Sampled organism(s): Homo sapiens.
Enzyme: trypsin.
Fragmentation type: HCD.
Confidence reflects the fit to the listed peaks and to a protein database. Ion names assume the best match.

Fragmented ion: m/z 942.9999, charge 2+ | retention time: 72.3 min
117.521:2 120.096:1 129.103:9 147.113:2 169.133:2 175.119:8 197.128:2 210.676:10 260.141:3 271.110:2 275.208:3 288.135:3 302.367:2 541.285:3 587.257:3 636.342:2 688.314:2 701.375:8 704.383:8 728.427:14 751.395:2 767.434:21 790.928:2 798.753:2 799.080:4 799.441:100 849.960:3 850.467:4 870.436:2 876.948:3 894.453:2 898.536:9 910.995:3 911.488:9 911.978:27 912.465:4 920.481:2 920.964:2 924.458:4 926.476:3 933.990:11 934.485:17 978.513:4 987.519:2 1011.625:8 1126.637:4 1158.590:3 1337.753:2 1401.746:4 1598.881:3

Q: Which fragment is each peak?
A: y1 147.113, y2 275.208, y6 728.427, y8 898.536, y9 1011.625, y13 1401.746, y13^2 701.375, y15^2 799.441, y16^2 849.960, b2 288.135, b6 688.314, y1-H2O 129.103, y13-CH4SO 1337.753, y15-CH4SO^2 767.434, y15-NH3^2 790.928, a2 260.141, p-CH4SO^2 910.995, p-H2O^2 933.990, p-NH3^2 934.485, int(PV-CO) 169.133, int(PV) 197.128, y16^2+i 850.467

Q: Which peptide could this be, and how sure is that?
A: WTPVGM[+15.9949]ADLVAPEQVKK
Assignment confidence: 0.99